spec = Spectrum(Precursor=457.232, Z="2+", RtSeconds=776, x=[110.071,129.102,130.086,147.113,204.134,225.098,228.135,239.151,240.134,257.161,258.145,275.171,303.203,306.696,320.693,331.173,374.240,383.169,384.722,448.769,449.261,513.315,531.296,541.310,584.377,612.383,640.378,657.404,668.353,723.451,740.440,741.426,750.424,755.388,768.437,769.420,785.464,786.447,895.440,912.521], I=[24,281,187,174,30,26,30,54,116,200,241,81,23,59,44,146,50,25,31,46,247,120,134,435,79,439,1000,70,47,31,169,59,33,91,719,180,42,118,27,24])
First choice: SASHPMVGK (fairly confident, 90%)
Modified residues: none
Formula: C38H64N12O12S
Calculated monoisotopic mass: 912.4487 Da
Explained intensity: 17%
Protein: Partitioning defective 3 homolog (PARD3, Q8TEW0)
Protein positions: 223-231
Protein's organism: Homo sapiens
Measured neutral mass: 912.449 Da
Stretches of unproven order: S1-A2, P5-M6
Interpreted peaks: 147.11 [y1 +K] | 204.13 [y2 +G] | 303.20 [y3 +V] | 531.30 [y5 +PM] | 668.35 [y6 +H] | 755.39 [y7 +S] | 383.17 [b4] | 129.10 [y1-H2O] | 130.09 [y1-NH3] | 110.07 [immonium H]

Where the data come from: The sample analysed here came from Homo sapiens. Was there a digestion step? No, the peptides were measured without protease treatment. Instrument = Orbitrap Ascend.